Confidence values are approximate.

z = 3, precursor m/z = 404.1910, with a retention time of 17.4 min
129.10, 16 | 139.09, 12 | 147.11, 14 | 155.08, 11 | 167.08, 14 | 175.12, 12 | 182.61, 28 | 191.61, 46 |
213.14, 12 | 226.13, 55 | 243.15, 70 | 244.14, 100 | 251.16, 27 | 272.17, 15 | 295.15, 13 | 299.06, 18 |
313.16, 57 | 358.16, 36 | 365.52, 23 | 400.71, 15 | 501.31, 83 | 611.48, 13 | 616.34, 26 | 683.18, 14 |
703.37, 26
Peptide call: RSS(ph)PSDTRPK
Conf.: 80%
Lower-ranked matches: RS(ph)SPSDTRPK [15%]
These differ only in where the modification sits.
Protein: PHD finger protein 6 (PHF6, Q8IWS0)
Organism: Homo sapiens
Peak annotations under the best match: y1 = 147.11, y4 = 501.31, y4²⁺ = 251.16, y5 = 616.34, y6 = 703.37, y7²⁺ = 400.71, b2 = 244.14, y1-H2O = 129.10, b2-H2O = 226.13, b3-H3PO4 = 313.16

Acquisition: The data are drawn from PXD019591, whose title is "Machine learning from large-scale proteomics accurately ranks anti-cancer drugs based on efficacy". The sample was taken from Homo sapiens. The digesting enzyme was trypsin. The measurements were made on Q Exactive Plus.